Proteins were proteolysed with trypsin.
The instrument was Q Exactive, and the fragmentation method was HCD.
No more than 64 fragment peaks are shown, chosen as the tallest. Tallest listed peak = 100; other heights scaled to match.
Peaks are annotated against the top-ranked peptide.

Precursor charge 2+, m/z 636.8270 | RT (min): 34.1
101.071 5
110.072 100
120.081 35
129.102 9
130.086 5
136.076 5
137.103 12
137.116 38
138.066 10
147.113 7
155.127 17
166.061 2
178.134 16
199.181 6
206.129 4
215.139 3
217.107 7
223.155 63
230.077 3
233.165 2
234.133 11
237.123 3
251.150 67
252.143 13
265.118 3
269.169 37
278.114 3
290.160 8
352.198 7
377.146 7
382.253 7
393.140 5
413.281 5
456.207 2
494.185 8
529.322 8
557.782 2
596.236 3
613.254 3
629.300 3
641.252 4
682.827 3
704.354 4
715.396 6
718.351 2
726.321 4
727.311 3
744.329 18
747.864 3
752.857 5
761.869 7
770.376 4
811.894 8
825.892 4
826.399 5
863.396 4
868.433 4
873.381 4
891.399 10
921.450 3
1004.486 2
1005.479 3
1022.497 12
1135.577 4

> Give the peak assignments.
- 110.072: immonium H
- 120.081: immonium F
- 136.076: immonium Y
- 137.116: y1-H2O
- 155.127: y1
- 215.139: internal-LT
- 223.155: a2
- 230.077: internal-ND
- 237.123: internal-TY-CO
- 251.150: b2
- 252.143: y2-NH3
- 265.118: internal-TY
- 269.169: y2
- 278.114: internal-YN
- 352.198: b3
- 377.146: internal-NDF
- 382.253: y3
- 393.140: internal-YND
- 494.185: internal-TYND
- 529.322: y4
- 629.300: b5
- 726.321: b6-H2O
- 727.311: b6-NH3
- 744.329: b6
- 873.381: b7-H2O
- 891.399: b7
- 921.450: y7
- 1004.486: b8
- 1005.479: y8-NH3
- 1022.497: y8
- 1135.577: y9

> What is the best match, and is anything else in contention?
HLTYNDFINK[Label:13C(6)15N(2)]
Assignment confidence: high
Runners-up: none found

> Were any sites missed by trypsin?
Zero.